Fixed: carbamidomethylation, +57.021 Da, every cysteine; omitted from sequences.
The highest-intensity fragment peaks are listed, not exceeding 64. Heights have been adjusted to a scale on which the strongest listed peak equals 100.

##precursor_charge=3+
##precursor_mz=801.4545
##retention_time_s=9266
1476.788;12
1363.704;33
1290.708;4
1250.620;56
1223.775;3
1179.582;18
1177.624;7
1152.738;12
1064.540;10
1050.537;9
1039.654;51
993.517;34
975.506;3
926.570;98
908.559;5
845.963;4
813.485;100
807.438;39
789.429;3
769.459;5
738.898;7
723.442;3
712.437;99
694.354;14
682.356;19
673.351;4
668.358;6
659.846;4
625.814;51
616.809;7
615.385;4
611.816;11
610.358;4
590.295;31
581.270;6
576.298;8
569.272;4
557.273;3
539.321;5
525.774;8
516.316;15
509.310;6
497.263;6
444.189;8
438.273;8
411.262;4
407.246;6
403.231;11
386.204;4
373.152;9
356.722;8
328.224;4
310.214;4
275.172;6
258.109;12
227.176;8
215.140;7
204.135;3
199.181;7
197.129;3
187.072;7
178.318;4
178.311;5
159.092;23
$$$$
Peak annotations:
imm. W	159.092
GE internal	187.072
PV internal	197.129
LL-CO internal	199.181
y2	204.135
IT internal	215.140
LL internal	227.176
GEA internal	258.109
y3	275.172
PVL internal	310.214
LIT internal	328.224
y7++	356.722
WGE internal	373.152
y4-NH3	386.204
y4	403.231
y8++	407.246
ITPV internal	411.262
PVLQ internal	438.273
WGEA internal	444.189
b8++	497.263
PVLQA internal	509.310
y5	516.316
b9++	525.774
b5	581.270
b10++	590.295
y6	615.385
b11-H2O++	616.809
b11++	625.814
b12-H2O++	673.351
b12++	682.356
b6	694.354
y7	712.437
b13++	738.898
b7-H2O	789.429
b7	807.438
y8	813.485
b15++	845.963
y9-H2O	908.559
y9	926.570
b8-H2O	975.506
b8	993.517
y10	1039.654
b9	1050.537
y11	1152.738
b10	1179.582
y12	1223.775
b11	1250.620
b12	1363.704
b13	1476.788
Interpretation: TVDHQLLWGEALLITPVLQAGK
Conf.: almost certain
Elemental formula: C111H180N28O31
Calculated monoisotopic mass: 2401.3369 Da
Explained intensity: 92%
Protein match: Lysosomal alpha-glucosidase (GAA, P10253)
Species: Homo sapiens
Specificity: one end was not made by the enzyme
Residues whose order the peaks leave open: T1-Q5, G21-K22

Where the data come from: Taxonomy: Homo sapiens. Recorded for this sample: method: Orbitrap Fusion Lumos, trypsin digest, EThcD. The proteins were cleaved with trypsin. Fragmentation mode: HCD.